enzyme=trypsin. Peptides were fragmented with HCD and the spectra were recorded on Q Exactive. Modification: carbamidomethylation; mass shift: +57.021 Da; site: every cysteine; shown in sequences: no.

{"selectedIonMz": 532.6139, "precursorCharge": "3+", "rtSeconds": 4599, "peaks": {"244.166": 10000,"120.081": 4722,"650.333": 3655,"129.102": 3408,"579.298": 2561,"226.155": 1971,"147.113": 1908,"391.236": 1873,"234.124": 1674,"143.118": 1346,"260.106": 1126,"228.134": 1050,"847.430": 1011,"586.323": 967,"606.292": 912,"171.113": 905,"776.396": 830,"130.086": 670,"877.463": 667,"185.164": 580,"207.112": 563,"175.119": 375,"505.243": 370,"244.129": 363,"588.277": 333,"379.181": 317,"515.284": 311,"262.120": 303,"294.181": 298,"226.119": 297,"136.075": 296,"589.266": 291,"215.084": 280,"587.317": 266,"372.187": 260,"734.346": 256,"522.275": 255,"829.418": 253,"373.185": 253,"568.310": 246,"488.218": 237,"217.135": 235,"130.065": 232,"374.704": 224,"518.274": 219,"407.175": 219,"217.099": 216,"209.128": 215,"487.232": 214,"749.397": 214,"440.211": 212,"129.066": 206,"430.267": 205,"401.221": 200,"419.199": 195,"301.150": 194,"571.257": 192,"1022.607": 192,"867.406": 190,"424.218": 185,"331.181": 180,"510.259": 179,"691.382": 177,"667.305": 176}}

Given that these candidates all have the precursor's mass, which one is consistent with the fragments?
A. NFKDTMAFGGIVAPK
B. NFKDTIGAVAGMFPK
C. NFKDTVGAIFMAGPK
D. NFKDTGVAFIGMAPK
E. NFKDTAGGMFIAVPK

NFKDTIGAVAGMFPK, option B. Matching b and y ions: 5 for A, 14 for B, 6 for C, 5 for D and 6 for E.

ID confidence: 99%
Fragment annotation: F immonium = 120.081; int GA = 129.066; y1-H2O = 129.102; y1-NH3 = 130.086; int IG-CO = 143.118; y1 = 147.113; int IG = 171.113; y2-H2O = 226.155; int GAV = 228.134; a2 = 234.124; int KD = 244.129; y2 = 244.166; int AGM = 260.106; b2 = 262.120; b3-NH3 = 373.185; y3 = 391.236; int AGMF = 407.175; b8(2+) = 424.218; b4-H2O = 487.232; b4-NH3 = 488.218; b4 = 505.243; y4 = 522.275; y5 = 579.298; b5-H2O = 588.277; b5-NH3 = 589.266; b5 = 606.292; y6 = 650.333; y7 = 749.397; b7 = 776.396; b8-H2O = 829.418; b8 = 847.430; y9 = 877.463